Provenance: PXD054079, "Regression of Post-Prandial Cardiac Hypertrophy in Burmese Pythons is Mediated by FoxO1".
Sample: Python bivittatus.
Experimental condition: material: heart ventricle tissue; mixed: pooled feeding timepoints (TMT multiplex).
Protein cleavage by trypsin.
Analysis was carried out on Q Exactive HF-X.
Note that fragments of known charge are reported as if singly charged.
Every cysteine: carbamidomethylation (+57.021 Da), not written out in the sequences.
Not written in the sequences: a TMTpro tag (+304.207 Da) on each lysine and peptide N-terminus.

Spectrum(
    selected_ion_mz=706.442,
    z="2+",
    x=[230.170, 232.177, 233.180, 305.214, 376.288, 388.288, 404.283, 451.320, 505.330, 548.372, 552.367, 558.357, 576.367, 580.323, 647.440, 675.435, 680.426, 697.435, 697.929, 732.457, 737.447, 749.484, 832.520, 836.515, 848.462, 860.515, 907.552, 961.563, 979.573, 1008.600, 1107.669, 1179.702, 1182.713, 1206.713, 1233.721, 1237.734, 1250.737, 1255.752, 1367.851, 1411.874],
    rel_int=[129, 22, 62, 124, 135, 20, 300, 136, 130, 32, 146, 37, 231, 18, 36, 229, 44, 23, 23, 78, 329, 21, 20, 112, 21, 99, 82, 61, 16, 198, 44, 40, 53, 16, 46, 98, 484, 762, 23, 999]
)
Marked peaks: cleaved tag (305.214), a(1) (376.288), b(1) (404.283), y(1) (451.320), b(2) (505.330), a(3) (548.372), y(2) (552.367), b(3)-H2O (558.357), b(3) (576.367), a(4) (647.440), b(4) (675.435), y(3) (680.426), prec-H2O++ (697.435), prec-NH3++ (697.929), b(5) (732.457), y(4) (737.447), a(6) (832.520), y(5) (836.515), b(6) (860.515), y(6) (907.552), b(7) (961.563), y(7) (1008.600), prec (1411.874)
Assignment: VTAVGQTK (firm, 99%)
PTMs: only the fixed ones
Monoisotopic mass: 1410.8692 Da
Intensity explained: 66%
Cleavages seen: 7 of 7
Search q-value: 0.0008
Protein: Dysferlin (DYSF, A0A9F2N8G5)
Position in protein: 237-244
Observed mass: 1410.869 Da
Stretches of unproven order: none